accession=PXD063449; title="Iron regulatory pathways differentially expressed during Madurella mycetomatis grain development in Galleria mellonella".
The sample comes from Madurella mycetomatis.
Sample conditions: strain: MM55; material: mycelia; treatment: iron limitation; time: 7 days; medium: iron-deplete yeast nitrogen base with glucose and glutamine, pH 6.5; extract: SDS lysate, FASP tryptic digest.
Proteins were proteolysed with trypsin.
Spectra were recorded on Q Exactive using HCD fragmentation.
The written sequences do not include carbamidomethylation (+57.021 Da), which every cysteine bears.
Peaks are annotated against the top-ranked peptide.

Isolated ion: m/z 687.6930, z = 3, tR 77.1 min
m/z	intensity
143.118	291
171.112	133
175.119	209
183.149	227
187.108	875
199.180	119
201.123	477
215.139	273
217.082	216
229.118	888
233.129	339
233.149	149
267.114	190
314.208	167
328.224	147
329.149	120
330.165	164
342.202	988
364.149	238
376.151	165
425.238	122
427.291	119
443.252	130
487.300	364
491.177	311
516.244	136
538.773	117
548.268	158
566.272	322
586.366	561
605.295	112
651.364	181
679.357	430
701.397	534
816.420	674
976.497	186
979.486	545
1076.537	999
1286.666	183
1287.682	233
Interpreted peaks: 175.12 [y1]; 487.30 [y4]; 586.37 [y5]; 701.40 [y6]; 816.42 [y7]; 979.49 [y8]; 1076.54 [y9]; 538.77 [y9++]; 1286.67 [y11]; 679.36 [y12++]; 171.11 [b2]; 516.24 [b5-H2O]; 143.12 [a2]; 187.11 [internal-VS]; 217.08 [internal-SE]; 364.15 [internal-SEF]; 376.15 [internal-PYD]; 491.18 [internal-PYDD]
Candidate: AVSEFLGAPLPYDDVAQLR
Confidence: 99%
PTMs: none; Elemental formula: C94H145N23O29; Monoisotopic mass: 2060.0579 Da; Bonds covered: 10 of 18; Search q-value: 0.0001; Organism: Madurella mycetomatis; Observed mass: 2060.057 Da; Order taken from the database: A1-V2, S3-G7, P9-L10, A16-L18